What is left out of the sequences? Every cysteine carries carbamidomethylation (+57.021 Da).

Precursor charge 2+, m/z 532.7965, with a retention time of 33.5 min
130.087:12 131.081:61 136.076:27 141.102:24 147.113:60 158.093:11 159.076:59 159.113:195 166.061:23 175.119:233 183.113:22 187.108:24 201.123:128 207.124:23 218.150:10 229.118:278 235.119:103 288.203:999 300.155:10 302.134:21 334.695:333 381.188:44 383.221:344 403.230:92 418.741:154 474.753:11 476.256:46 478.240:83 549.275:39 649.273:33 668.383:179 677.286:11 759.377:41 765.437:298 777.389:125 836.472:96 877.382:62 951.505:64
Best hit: LDAPHKDLR
Confidence: 99%
Monoisotopic mass: 1063.5774 Da
Explained intensity: 84%
Observed mass: 1063.578 Da
Fragment matches: 158.093 y1-NH3 | 175.119 y1 | 201.123 a2 | 207.124 int PH-CO | 229.118 b2 | 235.119 int PH | 288.203 y2 | 300.155 b3 | 334.695 y5(2+) | 381.188 int HKD | 383.221 y6(2+) | 403.230 y3 | 418.741 y7(2+) | 476.256 y8(2+) | 478.240 int PHKD | 668.383 y5 | 759.377 b7-H2O | 765.437 y6 | 777.389 b7 | 836.472 y7 | 951.505 y8

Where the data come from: Proteins were subjected to digestion with trypsin. Instrument used: Q Exactive.